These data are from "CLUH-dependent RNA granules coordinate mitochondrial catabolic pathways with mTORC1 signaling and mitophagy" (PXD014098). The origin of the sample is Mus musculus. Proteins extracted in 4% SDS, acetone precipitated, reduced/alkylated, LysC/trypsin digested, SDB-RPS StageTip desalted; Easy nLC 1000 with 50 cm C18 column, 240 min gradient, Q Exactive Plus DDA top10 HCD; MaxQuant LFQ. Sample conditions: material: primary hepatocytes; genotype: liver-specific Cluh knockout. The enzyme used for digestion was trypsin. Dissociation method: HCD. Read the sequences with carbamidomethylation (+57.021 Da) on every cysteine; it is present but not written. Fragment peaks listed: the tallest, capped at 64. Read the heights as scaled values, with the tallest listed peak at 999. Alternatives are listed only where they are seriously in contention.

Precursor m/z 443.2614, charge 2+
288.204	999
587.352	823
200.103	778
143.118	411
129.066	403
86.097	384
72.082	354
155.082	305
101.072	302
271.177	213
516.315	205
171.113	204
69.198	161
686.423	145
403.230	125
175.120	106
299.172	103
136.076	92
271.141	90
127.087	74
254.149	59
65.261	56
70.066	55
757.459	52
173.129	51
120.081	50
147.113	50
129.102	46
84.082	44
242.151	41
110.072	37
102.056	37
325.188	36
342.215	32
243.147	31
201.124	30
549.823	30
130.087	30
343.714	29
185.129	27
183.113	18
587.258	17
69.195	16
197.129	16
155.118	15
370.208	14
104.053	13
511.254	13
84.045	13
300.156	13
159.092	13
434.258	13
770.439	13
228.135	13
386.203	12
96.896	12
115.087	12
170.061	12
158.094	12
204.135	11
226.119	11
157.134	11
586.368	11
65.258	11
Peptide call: GAAVALN(+0.98)IR
Estimated probability: 0.99
Monoisotopic mass: 884.5080 Da
Matched intensity: 78%
Bond coverage: 7 of 8
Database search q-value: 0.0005
Observed mass: 884.508 Da
Annotation: 72.082 V immonium, 86.097 L/I immonium, 101.072 a2, 129.066 b2, 143.118 internal AV-CO, 157.134 internal AL-CO, 158.094 y1-NH3, 171.113 internal AV, 175.120 y1, 185.129 internal AL, 200.103 b3, 242.151 internal AAV, 271.177 y2-NH3, 288.204 y2, 299.172 b4, 300.156 internal ALN(+0.98), 342.215 a5, 343.714 y6++, 370.208 b5, 386.203 y3-NH3, 403.230 y3, 434.258 precursor-H2O++, 516.315 y4, 587.352 y5, 686.423 y6, 757.459 y7